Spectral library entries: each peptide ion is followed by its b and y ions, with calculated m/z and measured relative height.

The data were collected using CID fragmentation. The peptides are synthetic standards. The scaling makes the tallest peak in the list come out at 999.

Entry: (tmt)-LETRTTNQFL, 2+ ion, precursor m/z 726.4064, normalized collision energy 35
```text
587.325   999 [b8(2+)]
660.859   892 [b9(2+)]
980.516   741 [y8]
472.297   612 [b2]
573.345   451 [b3]
1109.559   354 [y9]
343.254   226 [b1]
523.296   226 [b7(2+)]
1173.642   129 [b8]
1045.584   107 [b7]
440.238   86 [y7(2+)]
879.468   86 [y7]
279.170   64 [y2]
931.541   54 [b6]
407.229   43 [y3]
415.750   32 [b5(2+)]
466.274   32 [b6(2+)]
622.320   32 [y5]
490.762   21 [y8(2+)]
555.283   21 [y9(2+)]
830.493   21 [b5]
521.272   11 [y4]
729.446   11 [b4]
```

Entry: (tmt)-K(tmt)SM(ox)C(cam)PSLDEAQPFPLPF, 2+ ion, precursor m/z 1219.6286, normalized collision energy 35
```text
1088.563   999 [b15(2+)]
983.494   769 [b13(2+)]
1721.860   519 [b11]
861.434   509 [b11(2+)]
717.397   190 [y6]
1393.722   190 [b8]
697.365   180 [b8(2+)]
1593.802   140 [b10]
1965.981   140 [b13]
909.960   100 [b12(2+)]
797.404   90 [b10(2+)]
761.886   70 [b9(2+)]
1032.021   70 [b14(2+)]
473.276   50 [y4]
1137.089   50 [b16(2+)]
1522.765   50 [b9]
587.428   40 [b1]
1278.695   40 [b7]
845.456   30 [y7]
981.526   30 [b4]
1045.535   30 [y9]
1457.731   30 [y13]
1160.562   20 [y10]
1165.611   20 [b6]
620.344   10 [y5]
674.460   10 [b2]
821.496   10 [b3]
```

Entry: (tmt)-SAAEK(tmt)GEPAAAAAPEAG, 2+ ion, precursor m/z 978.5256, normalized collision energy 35
```text
792.443   999 [b13(2+)]
756.925   639 [b12(2+)]
721.406   220 [b11(2+)]
685.888   170 [b10(2+)]
905.491   170 [b15(2+)]
1131.641   150 [b7]
1583.879   150 [b13]
650.369   80 [b9(2+)]
941.010   80 [b16(2+)]
373.172   50 [y4]
1512.842   50 [b12]
825.410   40 [y10]
1370.768   40 [b10]
945.577   30 [b5]
1299.731   30 [b9]
1441.805   30 [b11]
444.209   20 [y5]
588.319   20 [b4]
614.851   20 [b8(2+)]
840.970   10 [b14(2+)]
1002.598   10 [b6]
1368.732   10 [y13]
```

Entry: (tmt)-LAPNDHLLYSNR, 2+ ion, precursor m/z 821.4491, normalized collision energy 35
```text
902.484   999 [y7]
740.414   849 [b5]
1228.607   450 [y10]
414.291   290 [b2]
343.254   220 [b1]
1299.644   190 [y11]
376.194   150 [y3]
439.240   80 [b6(2+)]
539.257   80 [y4]
652.341   80 [y5]
552.324   70 [b8(2+)]
990.557   70 [b7]
495.782   60 [b7(2+)]
650.326   60 [y11(2+)]
765.425   60 [y6]
877.473   60 [b6]
1103.641   60 [b8]
625.387   40 [b4]
1017.511   40 [y8]
1467.779   40 [b11]
633.856   30 [b9(2+)]
734.393   30 [b11(2+)]
1266.704   30 [b9]
614.807   20 [y10(2+)]
677.372   20 [b10(2+)]
1131.554   20 [y9]
451.746   10 [y7(2+)]
```

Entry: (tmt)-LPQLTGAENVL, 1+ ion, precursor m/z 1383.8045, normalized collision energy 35
```text
1252.710   999 [b10]
1041.557   639 [y10]
1153.641   519 [b9]
910.556   440 [b7]
1039.599   360 [b8]
782.497   190 [b5]
681.450   140 [b4]
839.519   110 [b6]
568.366   100 [b3]
703.362   20 [y7]
816.446   20 [y8]
440.307   10 [b2]
```

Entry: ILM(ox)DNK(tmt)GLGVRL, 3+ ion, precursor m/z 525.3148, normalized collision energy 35
```text
674.384   999 [y10(2+)]
480.773   529 [b6(2+)]
600.867   370 [y9(2+)]
444.293   320 [y4]
614.398   300 [y6]
730.926   160 [y11(2+)]
543.353   150 [y8(2+)]
557.377   140 [y5]
509.284   120 [b7(2+)]
489.238   110 [b4]
565.826   110 [b8(2+)]
486.332   100 [y7(2+)]
721.921   90 [b11(2+)]
227.175   50 [b2]
374.211   40 [b3]
643.871   40 [b10(2+)]
279.192   30 [y5(2+)]
387.271   30 [y3]
603.281   30 [b5]
288.203   20 [y2]
594.336   20 [b9(2+)]
```

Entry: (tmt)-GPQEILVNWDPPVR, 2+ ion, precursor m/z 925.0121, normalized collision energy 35
```text
1381.731   999 [b10]
468.293   829 [y4]
966.582   100 [b7]
867.514   70 [b6]
754.430   60 [b5]
641.346   50 [b4]
1080.625   40 [b8]
883.442   30 [y7]
1095.595   20 [y9]
1208.679   20 [y10]
1266.704   20 [b9]
512.303   10 [b3]
982.510   10 [y8]
```

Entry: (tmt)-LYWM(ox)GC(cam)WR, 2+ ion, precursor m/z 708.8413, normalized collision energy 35
```text
343.254   999 [b1]
1074.428   999 [y7]
506.318   500 [b2]
692.397   500 [b3]
```

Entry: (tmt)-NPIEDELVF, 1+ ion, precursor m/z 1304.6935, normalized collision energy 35
```text
1139.615   999 [b8]
1040.546   829 [b7]
927.462   450 [b6]
798.419   360 [b5]
683.393   100 [b4]
554.350   50 [b3]
441.266   20 [b2]
961.488   20 [y8]
```